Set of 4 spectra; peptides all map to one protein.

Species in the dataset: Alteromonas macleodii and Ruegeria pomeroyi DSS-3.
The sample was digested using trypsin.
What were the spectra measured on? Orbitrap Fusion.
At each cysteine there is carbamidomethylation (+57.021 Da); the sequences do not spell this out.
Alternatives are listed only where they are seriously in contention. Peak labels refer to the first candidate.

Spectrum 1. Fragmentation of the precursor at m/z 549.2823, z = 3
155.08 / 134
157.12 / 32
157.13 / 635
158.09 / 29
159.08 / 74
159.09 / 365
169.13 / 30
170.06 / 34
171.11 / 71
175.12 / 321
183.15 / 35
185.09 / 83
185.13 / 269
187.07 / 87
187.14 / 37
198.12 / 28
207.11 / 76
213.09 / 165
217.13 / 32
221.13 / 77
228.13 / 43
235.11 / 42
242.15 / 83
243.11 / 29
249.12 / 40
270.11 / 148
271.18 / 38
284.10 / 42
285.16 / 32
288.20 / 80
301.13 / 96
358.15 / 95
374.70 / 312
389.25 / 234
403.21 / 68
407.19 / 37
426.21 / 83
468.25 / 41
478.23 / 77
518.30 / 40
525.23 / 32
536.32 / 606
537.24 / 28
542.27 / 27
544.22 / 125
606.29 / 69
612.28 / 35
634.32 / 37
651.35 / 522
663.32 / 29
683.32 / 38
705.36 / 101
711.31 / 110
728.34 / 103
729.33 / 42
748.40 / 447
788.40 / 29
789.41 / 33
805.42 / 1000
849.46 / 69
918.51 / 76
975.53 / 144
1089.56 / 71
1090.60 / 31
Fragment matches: 805.42 y7, 157.13 a2, 536.32 y4, 651.35 y5, 748.40 y6, 159.09 imm(W), 175.12 y1, 374.70 y6²⁺, 185.13 b2, 389.25 y3, 213.09 int(PD), 270.11 int(GPD), 975.53 y9, 155.08 int(GP), 711.31 b7-NH3, 728.34 b7, 301.13 int(WN), 358.15 int(WNG), 187.07 int(GE), 185.09 int(PD-CO), 242.15 b3, 288.20 y2, 221.13 int(FT-CO), 918.51 y8, 159.08 int(GE-CO), 171.11 int(LG), 1089.56 y10, 403.21 y7²⁺, 228.13 int(GLG), 249.12 int(FT), 271.18 y2-NH3, 634.32 y5-NH3, 285.16 int(NGL), 158.09 y1-NH3
Sequence: ALGEWNGLGPDFTIR
Reliability: 99%

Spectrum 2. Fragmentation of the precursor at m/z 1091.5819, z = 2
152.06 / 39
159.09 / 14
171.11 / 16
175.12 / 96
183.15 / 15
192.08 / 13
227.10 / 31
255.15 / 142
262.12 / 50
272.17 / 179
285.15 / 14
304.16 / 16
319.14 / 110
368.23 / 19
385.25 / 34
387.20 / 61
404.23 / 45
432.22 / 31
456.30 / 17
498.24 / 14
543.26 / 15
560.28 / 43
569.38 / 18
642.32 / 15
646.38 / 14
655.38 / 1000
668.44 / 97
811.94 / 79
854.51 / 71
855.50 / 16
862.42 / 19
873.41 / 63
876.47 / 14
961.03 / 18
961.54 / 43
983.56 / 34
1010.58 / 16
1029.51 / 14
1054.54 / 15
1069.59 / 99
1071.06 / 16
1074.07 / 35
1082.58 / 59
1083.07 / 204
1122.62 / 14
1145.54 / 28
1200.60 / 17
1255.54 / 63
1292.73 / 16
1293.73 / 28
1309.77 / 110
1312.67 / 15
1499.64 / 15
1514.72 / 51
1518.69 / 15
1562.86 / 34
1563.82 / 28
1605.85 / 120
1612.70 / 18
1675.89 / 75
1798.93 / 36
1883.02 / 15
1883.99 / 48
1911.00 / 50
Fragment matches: 655.38 y12²⁺, 1083.07 parent-NH3²⁺, 272.17 y2, 255.15 y2-NH3, 1605.85 y15-NH3, 319.14 b3, 1309.77 y12, 668.44 y6, 175.12 y1, 811.94 y15²⁺, 854.51 y8, 873.41 b8, 1082.58 parent-H2O²⁺, 1514.72 b14, 1911.00 b18, 262.12 b2, 404.23 a4, 560.28 b5, 983.56 y9, 385.25 y3, 432.22 b4, 368.23 y3-NH3, 569.38 y5, 961.03 y18²⁺, 456.30 y4, 1292.73 y12-NH3, 171.11 int(GL), 543.26 b5-NH3, 1122.62 y10-NH3, 646.38 y12-H2O²⁺, 285.15 int(NGL)
Sequence: FNGLQPTDGLREGEVLALPR
Reliability: 99%

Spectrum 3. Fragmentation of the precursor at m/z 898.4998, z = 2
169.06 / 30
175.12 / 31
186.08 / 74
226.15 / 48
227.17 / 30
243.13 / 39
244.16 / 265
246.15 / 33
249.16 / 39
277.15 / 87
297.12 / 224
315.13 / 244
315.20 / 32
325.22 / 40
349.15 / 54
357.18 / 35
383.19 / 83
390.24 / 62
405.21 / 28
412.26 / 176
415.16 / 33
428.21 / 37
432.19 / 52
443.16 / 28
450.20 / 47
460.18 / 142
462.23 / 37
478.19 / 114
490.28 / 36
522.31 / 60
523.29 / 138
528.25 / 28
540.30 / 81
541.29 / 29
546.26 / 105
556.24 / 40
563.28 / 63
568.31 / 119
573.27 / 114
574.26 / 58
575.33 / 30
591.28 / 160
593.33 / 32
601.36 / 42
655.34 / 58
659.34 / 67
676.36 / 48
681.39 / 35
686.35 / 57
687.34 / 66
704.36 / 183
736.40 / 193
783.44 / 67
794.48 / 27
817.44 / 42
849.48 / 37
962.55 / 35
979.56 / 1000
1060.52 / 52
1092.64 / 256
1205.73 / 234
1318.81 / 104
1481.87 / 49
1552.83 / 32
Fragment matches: 979.56 y9, 1092.64 y10, 315.13 b3, 1205.73 y11, 297.12 b3-H2O, 704.36 b6, 412.26 y4, 591.28 b5, 460.18 b4-H2O, 523.29 y5-NH3, 568.31 int(PVKDQ), 478.19 b4, 573.27 b5-H2O, 1318.81 y12, 277.15 int(YL), 783.44 y7, 687.34 b6-NH3, 563.28 a5, 390.24 int(YLL), 574.26 b5-NH3, 655.34 y6, 686.35 b6-H2O, 349.15 int(GQY), 1481.87 y13, 676.36 a6, 450.20 a4, 817.44 b7, 325.22 int(PVK), 249.16 int(YL-CO), 462.23 int(GQYL), 490.28 y9²⁺, 315.20 y3, 1552.83 b14, 405.21 int(QYL)
Sequence: EGQYLLIPVKDQPAPK
Reliability: 99%

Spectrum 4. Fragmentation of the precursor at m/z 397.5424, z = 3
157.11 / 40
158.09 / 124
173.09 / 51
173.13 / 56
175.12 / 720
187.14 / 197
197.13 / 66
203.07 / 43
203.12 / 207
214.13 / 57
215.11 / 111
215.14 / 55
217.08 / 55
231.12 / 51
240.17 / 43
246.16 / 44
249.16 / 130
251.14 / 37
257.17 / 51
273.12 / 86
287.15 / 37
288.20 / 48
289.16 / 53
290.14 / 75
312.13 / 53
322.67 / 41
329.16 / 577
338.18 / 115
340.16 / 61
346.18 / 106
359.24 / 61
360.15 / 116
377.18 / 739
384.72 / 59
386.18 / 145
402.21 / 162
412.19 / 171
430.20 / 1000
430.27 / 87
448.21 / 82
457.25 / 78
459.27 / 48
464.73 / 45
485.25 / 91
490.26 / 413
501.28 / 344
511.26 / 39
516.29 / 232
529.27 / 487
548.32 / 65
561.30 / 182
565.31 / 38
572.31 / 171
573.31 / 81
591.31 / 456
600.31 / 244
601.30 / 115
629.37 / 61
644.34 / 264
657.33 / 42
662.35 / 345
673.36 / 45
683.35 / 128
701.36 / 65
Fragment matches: 430.20 b4, 377.18 y3, 175.12 y1, 329.16 b3, 529.27 b5, 591.31 y5, 490.26 y4, 662.35 y6, 501.28 a5, 644.34 y6-H2O, 600.31 b6, 187.14 int(TL-CO), 412.19 b4-H2O, 572.31 a6, 402.21 a4, 683.35 b7-H2O, 158.09 y1-NH3, 360.15 y3-NH3, 273.12 y2-NH3, 290.14 y2, 197.13 int(TL-H2O), 701.36 b7, 214.13 b2, 217.08 int(DT), 215.14 int(TL), 312.13 b3-NH3, 173.09 int(AT), 673.36 a7, 203.07 int(SD), 322.67 y6-H2O²⁺, 157.11 y1-H2O, 511.26 b5-H2O, 287.15 y5-H2O²⁺
Sequence: RGDTVATLSDR
Reliability: 99%

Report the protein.
LysM domain/M23/M37 peptidase (SPO2686, Q5LQ10, Ruegeria pomeroyi).

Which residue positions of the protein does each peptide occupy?
RGDTVATLSDR (74-84), FNGLQPTDGLREGEVLALPR (95-114), ALGEWNGLGPDFTIR (192-206), EGQYLLIPVKDQPAPK (207-222).

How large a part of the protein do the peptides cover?
16% (62 of 396 residues).